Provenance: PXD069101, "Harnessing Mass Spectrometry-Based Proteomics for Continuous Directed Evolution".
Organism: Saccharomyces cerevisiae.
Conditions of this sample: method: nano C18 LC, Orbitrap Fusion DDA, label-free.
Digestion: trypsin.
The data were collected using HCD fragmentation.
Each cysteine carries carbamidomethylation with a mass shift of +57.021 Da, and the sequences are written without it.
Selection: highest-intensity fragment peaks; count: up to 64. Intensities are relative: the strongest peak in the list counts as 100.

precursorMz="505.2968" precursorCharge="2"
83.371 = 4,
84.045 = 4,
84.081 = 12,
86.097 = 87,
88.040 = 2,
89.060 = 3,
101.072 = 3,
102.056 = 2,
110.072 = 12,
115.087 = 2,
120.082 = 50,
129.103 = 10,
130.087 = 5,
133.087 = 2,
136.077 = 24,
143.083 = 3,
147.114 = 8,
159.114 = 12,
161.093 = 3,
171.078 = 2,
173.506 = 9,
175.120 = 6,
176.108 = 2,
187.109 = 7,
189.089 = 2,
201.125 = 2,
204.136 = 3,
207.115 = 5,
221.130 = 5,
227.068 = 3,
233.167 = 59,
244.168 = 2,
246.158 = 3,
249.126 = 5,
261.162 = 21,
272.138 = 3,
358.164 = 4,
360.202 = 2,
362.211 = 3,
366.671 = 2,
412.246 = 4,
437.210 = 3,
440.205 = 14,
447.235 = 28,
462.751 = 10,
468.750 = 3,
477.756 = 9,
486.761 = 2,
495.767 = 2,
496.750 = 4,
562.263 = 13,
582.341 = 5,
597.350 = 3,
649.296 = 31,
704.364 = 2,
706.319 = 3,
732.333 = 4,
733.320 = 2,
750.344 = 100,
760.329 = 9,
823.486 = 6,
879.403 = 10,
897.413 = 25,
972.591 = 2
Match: SVLQHQIGK
Posterior probability: 0.98
Modified residues: none | Formula: C44H76N14O13 | Error: +7.3 ppm | Species: Saccharomyces cerevisiae | Order not fixed by the main ion series: S1-V2, L3-Q4, H5-I7
Fragment annotation: 84.045 Imm-Q-17; 84.081 Imm-K-17; 86.097 Imm-L/I; 101.072 Imm-Q; 110.072 Imm-H; 129.103 y1-18; 130.087 y1-17; 147.114 y1; 159.114 a2; 187.109 b2; 204.136 y2; 412.246 y7^2+; 582.341 y5; 823.486 y7
Probably mixed in: IFTSDSANR/2 at m/z 505.75, with 175.120 y1; 261.162 b2; 360.202 y3; 362.211 b3; 447.235 y4; 562.263 y5; 649.296 y6; 750.344 y7; 897.413 y8